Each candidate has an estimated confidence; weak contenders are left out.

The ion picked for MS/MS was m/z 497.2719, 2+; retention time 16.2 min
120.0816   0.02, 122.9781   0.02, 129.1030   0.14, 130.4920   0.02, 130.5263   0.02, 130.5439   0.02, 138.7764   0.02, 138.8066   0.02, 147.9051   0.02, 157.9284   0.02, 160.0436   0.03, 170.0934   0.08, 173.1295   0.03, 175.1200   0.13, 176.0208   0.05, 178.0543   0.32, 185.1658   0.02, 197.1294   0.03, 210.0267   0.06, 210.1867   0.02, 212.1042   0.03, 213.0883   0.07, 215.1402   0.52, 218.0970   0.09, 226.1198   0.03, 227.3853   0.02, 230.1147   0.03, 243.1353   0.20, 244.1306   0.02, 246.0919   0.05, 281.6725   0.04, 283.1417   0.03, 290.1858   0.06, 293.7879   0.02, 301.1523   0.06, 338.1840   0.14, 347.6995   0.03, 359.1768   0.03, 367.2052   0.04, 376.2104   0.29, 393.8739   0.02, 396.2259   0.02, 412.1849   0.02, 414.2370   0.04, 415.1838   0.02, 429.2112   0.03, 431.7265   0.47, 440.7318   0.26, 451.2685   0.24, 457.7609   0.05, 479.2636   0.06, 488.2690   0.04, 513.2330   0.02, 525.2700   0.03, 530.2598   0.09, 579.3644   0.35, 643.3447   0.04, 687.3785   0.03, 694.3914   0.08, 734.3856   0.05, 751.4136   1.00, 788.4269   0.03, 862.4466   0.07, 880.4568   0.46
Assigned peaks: 175.12 = y1, 215.14 = a2, 243.14 = b2, 244.13 = int(DK), 281.67 = y4-NH3++, 290.19 = y4++, 301.15 = int(GDK), 338.18 = y2, 347.70 = y5++, 367.21 = y6-H2O++, 376.21 = y6++, 414.24 = int(GDKL), 415.18 = b4, 431.73 = y7-H2O++, 440.73 = y7++, 451.27 = y3, 488.27 = p-H2O++, 525.27 = b5-H2O, 579.36 = y4, 694.39 = y5, 734.39 = y6-NH3, 751.41 = y6, 862.45 = y7-H2O, 880.46 = y7
Proposed peptide: LEGDKLYR [very high, 99%]
Modified residues: none | Chemical formula: C44H72N12O14 | Calculated mass: 992.5291 Da | Precursor mass error: +0.2 ppm | Neutral mass: 992.529 Da | Stretches of unproven order: none

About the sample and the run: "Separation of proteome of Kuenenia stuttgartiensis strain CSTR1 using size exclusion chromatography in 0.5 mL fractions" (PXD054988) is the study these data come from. The sample comes from Candidatus Kuenenia stuttgartensis. Sample conditions: run type: fraction series; strain: CSTR1; material: cell extract; extract: size exclusion fraction F18 (0.5 mL); fraction: F18. Enzymatic digestion was performed using trypsin. Instrument: Orbitrap Fusion; fragmentation: HCD.